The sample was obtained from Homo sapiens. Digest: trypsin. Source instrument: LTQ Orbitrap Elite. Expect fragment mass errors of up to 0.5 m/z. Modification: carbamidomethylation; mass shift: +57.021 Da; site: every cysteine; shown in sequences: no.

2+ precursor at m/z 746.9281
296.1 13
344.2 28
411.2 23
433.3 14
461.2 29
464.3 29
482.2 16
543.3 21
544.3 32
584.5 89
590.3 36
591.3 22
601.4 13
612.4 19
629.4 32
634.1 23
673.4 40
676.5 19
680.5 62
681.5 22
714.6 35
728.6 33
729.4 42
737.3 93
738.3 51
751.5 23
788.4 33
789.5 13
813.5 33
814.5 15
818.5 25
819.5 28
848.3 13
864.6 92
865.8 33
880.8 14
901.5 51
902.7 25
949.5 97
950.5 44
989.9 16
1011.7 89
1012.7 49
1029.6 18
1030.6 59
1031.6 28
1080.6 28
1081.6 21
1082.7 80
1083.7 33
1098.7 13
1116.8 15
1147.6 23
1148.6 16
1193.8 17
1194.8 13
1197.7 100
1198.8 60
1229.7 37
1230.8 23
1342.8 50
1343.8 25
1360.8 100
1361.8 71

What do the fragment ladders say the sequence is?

The precursor sits at m/z 746.9281 with charge 2+, so the neutral mass is 1491.842 Da.

y ions read from the C-terminal end; the starting point is water plus a proton (19.018):
y 680.5: +661.5 = an open gap
y 751.5: +71.0 = A
y 864.6: +113.1 = L/I
y 1011.7: +147.1 = F
y 1082.7: +71.0 = A
y 1197.7: +115.0 = D
y 1360.8: +163.1 = Y
Intact peptide (MH+) less the final y ion: 132.0 = an open gap

b ladder, starting at 1.007 for a proton, read from the N-terminus:
b 296.1: +295.1 = an open gap
b 411.2: +115.1 = D
b 482.2: +71.0 = A
b 629.4: +147.2 = F
b 813.5: +184.1 = a gap, perhaps A + L/I, or P + S
b 1029.6: +216.1 = a gap, perhaps D + T, or E + S
b 1229.7: +200.1 = a gap, perhaps A + E, or L/I + S, or T + V
b 1342.8: +113.1 = L/I
Delta mass, final b ion to full peptide (MH+ minus water): 132.0 = an open gap

These steps get as far as [132.0]YDAFLA[216.1][200.1]L[132.0], leaving the gaps open. Any L could be I.

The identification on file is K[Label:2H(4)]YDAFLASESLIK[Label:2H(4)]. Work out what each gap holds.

The gap of 132.0 is K[Label:2H(4)], calculated 132.120.
The gap of 216.1 is SE, calculated 216.075.
The gap of 200.1 is SL, calculated 200.116.
The gap of 132.0 is K[Label:2H(4)], calculated 132.120.
Calculated mass 1491.842 Da; observed 1491.842 Da.

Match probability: 99%
Fragment matches: y6 (680.5) | y7 (751.5) | y8 (864.6) | y9 (1011.7) | y10 (1082.7) | y11 (1197.7) | y12 (1360.8) | b2 (296.1) | b3 (411.2) | b4 (482.2) | b5 (629.4) | b7 (813.5) | b9 (1029.6) | b11 (1229.7) | b12 (1342.8) | b5-NH3 (612.4) | b10-H2O (1098.7) | a5 (601.4) | b4-H2O or y4 (464.3) | y6 M+1 (681.5) | b7 M+1 (814.5) | y8 M+1 (865.8) | y9 M+1 (1012.7) | y10 M+1 (1083.7) | y11 M+1 (1198.8) | b11 M+1 (1230.8) | y12 M+1 (1361.8)